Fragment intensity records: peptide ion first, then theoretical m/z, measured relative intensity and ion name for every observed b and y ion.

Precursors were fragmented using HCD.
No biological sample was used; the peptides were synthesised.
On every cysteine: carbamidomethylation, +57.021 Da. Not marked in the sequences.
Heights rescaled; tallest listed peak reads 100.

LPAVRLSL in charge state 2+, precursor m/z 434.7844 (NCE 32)
132.102 4 y1
211.144 5 b2
219.134 3 y2
269.179 2 b5^2+
369.237 2 b7^2+
378.242 100 y7^2+
488.319 7 y4
537.351 3 b5
587.388 35 y5
658.425 94 y6
737.467 1 b7
755.477 48 y7

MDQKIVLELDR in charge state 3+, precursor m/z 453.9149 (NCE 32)
175.119 56 y1
202.119 1 y3^2+
247.075 14 b2
290.146 18 y2
308.660 2 b5^2+
323.182 3 y5^2+
375.133 14 b3
403.230 64 y3
493.306 10 y8^2+
503.228 14 b4
532.273 100 y4
614.848 11 y10^2+
616.312 31 b5
645.357 98 y5
715.381 17 b6
744.425 69 y6
828.465 2 b7
857.509 45 y7
985.604 10 y8

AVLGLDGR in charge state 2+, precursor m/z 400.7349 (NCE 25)
171.113 42 b2
232.140 15 y2
284.197 5 b3
315.682 21 y6^2+
341.218 3 b4
347.167 8 y3
460.251 10 y4
517.273 68 y5
630.357 100 y6

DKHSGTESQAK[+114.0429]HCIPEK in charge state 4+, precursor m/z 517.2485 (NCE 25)
147.113 26 y1
244.129 15 b2
276.155 5 y2
313.648 14 b6^2+
373.208 33 y3
378.170 34 b7^2+
381.188 9 b3
392.195 8 y6^2+
421.686 13 b8^2+
437.887 20 y10^3+
468.220 10 b4
474.224 20 b12^3+
514.584 13 y12^3+
521.233 11 b10^2+
548.782 29 y8^2+
562.602 13 y14^3+
565.262 14 b14^3+
608.288 56 y15^3+
612.811 19 y9^2+
626.289 8 b6
640.627 33 b16^3+
646.323 24 y5
656.327 100 y10^2+
720.849 45 y11^2+
755.332 13 b7
771.372 11 y12^2+
783.382 17 y6
799.883 9 y13^2+
847.389 20 b14^2+

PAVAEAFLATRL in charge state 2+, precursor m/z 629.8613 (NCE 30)
169.097 100 b2
268.166 61 b3
288.203 3 y2
339.203 25 b4
389.251 8 y3
460.288 19 y4
468.245 16 b5
539.282 11 b6
564.314 9 b11^2+
573.372 21 y5
686.351 6 b7
720.440 40 y6
791.477 53 y7
799.435 2 b8
920.520 54 y8
991.557 85 y9
1090.625 51 y10
1161.663 24 y11

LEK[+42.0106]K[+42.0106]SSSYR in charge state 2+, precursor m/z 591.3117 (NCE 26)
175.119 13 y1
243.134 25 b2
338.182 7 y2
413.239 37 b3
425.214 10 y3
470.248 100 y7^2+
512.246 21 y4
534.770 15 y8^2+
583.345 19 b4
599.278 87 y5
670.377 5 b5
769.384 58 y6
939.489 55 y7
1068.532 6 y8